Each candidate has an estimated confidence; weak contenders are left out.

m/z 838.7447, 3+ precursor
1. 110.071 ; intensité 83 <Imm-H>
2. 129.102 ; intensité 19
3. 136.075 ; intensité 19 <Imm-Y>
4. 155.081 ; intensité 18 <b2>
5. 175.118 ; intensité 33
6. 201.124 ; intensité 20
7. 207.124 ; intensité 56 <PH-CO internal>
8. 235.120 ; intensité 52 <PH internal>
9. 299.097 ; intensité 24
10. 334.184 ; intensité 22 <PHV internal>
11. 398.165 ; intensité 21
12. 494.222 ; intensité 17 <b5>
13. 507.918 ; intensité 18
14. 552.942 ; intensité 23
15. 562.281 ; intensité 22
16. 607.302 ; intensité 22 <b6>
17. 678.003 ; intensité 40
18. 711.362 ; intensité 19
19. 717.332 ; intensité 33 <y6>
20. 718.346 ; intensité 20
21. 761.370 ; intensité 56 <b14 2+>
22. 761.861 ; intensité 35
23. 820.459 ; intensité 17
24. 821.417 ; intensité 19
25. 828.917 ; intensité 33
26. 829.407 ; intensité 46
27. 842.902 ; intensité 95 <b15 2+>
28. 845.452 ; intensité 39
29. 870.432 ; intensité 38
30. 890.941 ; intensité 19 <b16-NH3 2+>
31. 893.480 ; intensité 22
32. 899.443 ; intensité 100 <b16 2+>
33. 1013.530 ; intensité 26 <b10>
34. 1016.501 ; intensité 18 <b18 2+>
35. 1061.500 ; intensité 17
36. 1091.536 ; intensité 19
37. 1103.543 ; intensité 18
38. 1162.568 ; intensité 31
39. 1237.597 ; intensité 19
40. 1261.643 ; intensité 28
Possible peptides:
1. GPMAHLLHGVHEQNYIPHVMAY 0.90
Chemical formula: C114H168N32O29S2 | Calculated monoisotopic mass: 2513.2096 Da | Explained intensity: 50% | Bond coverage: 8 of 21 | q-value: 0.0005 | Species: Bos taurus | Precursor neutral mass: 2513.212 Da | Specificity: one end was not made by the enzyme

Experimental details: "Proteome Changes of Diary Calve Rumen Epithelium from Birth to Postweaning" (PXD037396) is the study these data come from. The sample is from Bos taurus. Conditions of this sample: strain: Holstein; material: rumen epithelium. Digestion protease: trypsin. Measured on Q Exactive HF (HCD).